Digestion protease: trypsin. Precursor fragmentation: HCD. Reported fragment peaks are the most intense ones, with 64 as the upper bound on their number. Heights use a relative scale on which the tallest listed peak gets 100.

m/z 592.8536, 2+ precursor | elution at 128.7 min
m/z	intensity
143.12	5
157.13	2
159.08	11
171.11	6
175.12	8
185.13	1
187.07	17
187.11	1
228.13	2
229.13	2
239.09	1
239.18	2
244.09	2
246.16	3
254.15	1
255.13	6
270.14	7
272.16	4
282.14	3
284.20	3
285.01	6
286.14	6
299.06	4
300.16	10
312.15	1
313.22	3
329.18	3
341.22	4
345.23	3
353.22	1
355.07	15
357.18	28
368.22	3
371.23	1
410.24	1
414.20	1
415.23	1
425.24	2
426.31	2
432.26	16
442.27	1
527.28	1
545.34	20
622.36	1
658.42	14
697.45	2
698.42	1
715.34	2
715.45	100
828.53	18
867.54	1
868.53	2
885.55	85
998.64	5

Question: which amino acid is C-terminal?
Arginine, symbol R.

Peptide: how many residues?
Number of residues: 12.

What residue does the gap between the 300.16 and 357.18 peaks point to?
The match is glycine (G): gap 57.02, residue mass 57.02.

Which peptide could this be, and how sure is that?
* DAIGIGLLSVAR | secure

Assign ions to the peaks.
143.12 -> internal-IG-CO | 157.13 -> internal-AI-CO | 159.08 -> a2 | 171.11 -> internal-IG | 175.12 -> y1 | 185.13 -> internal-AI | 187.07 -> b2 | 187.11 -> internal-SV | 228.13 -> internal-GIG | 229.13 -> y2-NH3 | 246.16 -> y2 | 272.16 -> a3 | 282.14 -> b3-H2O | 284.20 -> internal-IGI | 300.16 -> b3 | 329.18 -> a4 | 341.22 -> internal-IGIG | 345.23 -> y3 | 357.18 -> b4 | 371.23 -> internal-GLLS | 415.23 -> y4-NH3 | 432.26 -> y4 | 527.28 -> b6 | 545.34 -> y5 | 622.36 -> b7-H2O | 658.42 -> y6 | 698.42 -> y7-NH3 | 715.45 -> y7 | 828.53 -> y8 | 867.54 -> y9-H2O | 868.53 -> y9-NH3 | 885.55 -> y9 | 998.64 -> y10